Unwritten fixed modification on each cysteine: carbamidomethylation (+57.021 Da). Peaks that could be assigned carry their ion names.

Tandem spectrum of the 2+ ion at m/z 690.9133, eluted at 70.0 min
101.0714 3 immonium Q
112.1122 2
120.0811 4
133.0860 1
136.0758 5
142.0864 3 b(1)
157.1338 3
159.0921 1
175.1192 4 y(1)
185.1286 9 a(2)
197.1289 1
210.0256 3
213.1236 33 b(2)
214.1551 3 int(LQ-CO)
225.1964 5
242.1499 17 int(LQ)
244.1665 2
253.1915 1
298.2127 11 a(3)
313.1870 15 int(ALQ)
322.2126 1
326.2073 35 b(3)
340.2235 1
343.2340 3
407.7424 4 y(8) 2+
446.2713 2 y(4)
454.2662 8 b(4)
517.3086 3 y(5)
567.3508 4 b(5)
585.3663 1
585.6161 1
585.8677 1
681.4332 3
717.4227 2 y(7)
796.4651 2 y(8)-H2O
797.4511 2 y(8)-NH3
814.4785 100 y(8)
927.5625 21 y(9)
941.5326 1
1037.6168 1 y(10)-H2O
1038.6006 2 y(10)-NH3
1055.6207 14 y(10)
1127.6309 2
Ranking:
#1 (ac)-VALQIPSLAATVR: 99%
Modifications: acetylation on the N-terminus | Chemical formula: C62H109N17O18 | Error: -1.2 ppm | Intensity explained: 87% | Protein: Probable cysteine desulfurase (csd, Q55793) | Location: 2-14 | Stretches of unproven order: S7-L8, A10-V12

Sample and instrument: Sample source (organism): Synechocystis sp. PCC 6803 substr. GT-I. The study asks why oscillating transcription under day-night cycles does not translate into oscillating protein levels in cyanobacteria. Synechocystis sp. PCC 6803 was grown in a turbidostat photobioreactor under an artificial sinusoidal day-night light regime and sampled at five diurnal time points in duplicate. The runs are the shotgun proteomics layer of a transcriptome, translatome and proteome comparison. The sample: strain: PCC 6803 substrain GT-I; material: cells; medium: BG-11; setting: turbidostat photobioreactor, artificial day-night light regime, 7% CO2. Cleaved with trypsin. Instrument = Q Exactive HF; fragmentation = HCD.